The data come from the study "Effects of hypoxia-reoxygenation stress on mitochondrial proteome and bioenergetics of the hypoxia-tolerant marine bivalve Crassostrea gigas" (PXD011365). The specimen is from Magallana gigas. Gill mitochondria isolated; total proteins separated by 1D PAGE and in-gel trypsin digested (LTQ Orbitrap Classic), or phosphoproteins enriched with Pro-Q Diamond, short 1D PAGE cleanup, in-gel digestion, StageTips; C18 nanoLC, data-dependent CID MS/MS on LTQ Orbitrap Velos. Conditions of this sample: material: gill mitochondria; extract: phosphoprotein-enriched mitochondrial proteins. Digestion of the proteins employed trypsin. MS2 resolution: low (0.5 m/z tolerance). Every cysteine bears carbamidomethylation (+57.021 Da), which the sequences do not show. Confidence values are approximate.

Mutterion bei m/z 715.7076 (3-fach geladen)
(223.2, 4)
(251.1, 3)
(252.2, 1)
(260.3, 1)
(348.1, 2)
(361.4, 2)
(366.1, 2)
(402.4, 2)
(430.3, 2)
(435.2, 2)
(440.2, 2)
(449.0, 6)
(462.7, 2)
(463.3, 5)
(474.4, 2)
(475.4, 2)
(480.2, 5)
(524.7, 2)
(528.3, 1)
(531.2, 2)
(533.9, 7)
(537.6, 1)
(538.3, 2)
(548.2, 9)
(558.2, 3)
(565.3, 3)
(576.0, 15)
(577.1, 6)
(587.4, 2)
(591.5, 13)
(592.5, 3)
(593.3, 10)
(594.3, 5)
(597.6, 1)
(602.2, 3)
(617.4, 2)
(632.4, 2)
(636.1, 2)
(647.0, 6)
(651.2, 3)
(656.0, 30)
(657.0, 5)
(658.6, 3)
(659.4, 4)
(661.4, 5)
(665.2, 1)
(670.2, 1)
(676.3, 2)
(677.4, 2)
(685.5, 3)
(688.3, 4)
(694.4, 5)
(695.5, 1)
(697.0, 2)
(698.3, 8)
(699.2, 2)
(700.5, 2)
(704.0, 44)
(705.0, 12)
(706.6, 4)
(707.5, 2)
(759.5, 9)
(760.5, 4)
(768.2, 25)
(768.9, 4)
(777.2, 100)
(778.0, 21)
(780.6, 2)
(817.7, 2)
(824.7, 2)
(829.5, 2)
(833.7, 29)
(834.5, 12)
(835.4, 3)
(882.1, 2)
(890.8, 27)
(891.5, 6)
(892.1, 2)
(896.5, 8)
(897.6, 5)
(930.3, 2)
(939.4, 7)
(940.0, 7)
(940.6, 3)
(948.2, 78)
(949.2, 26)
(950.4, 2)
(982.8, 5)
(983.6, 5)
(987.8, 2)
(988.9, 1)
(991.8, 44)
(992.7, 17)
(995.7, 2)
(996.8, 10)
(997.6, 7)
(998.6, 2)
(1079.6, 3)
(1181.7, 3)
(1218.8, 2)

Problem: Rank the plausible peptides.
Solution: YSDNLELEDAVHTAILTLK, probability 99%

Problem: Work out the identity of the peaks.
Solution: 474.4 -> y4, 587.4 -> y5, 658.6 -> y6, 759.5 -> y7, 896.5 -> y8, 995.7 -> y9, 533.9 -> y10 2+, 1181.7 -> y11, 591.5 -> y11 2+, 656.0 -> y12 2+, 777.2 -> y14 2+, 833.7 -> y15 2+, 890.8 -> y16 2+, 948.2 -> y17 2+, 991.8 -> y18 2+, 251.1 -> b2, 480.2 -> b4, 593.3 -> b5, 1079.6 -> b9, 576.0 -> b10 2+, 768.2 -> y14-H2O 2+, 594.3 -> b5 iso1, 760.5 -> y7 iso1, 897.6 -> y8 iso1

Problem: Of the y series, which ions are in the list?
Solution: y4, y5, y6, y7, y8, y9, y10, y11, y12, y14, y15, y16, y17 and y18.

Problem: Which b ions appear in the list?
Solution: b2, b4, b5, b9 and b10.

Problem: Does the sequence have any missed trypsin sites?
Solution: No missed sites.

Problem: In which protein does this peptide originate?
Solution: Proteasome subunit alpha type (CGI_10013497, K1QMD8), residues 179 to 197; number of other genes with the same peptide: 2.